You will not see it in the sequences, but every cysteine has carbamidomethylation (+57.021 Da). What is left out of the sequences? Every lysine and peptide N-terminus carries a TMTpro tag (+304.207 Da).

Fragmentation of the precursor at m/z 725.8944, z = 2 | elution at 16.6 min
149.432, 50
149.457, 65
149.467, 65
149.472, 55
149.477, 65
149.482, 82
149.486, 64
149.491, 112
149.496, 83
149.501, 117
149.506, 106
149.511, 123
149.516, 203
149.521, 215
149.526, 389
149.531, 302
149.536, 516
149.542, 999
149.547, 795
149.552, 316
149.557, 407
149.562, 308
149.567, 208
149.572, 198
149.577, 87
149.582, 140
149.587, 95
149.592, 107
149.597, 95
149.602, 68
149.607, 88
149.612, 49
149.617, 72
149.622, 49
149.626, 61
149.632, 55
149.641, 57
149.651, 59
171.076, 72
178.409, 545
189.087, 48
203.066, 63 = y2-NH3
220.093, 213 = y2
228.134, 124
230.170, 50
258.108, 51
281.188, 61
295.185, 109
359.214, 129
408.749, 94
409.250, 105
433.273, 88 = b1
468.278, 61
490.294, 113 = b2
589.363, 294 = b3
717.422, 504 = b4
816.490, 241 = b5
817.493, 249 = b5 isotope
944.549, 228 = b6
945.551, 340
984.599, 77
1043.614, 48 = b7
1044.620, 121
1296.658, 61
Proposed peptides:
1) QGVQVQVSTSN (confidence 0.99)
Modified residues: only the fixed ones
Formula: C54[13C]7H104N16[15N]2O22
Precursor mass error: -0.4 ppm
Intensity explained: 19%
Backbone bonds with an ion: 8 of 10
Residues whose order the peaks leave open: S8-T9, S10-N11

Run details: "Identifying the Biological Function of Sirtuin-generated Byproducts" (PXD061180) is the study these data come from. Organism: Homo sapiens. Sample details: strain: HCT116; material: cell lysate; extract: soluble fraction after 48-58 °C heat gradient; multiplexed treatments: water control, O-acetyl-ADP-ribose, ADP-ribose, nicotinamide, NAD, AMP (1 mM each). The protease used was trypsin. Tandem mass spectra were obtained on Orbitrap Fusion Lumos by means of HCD fragmentation.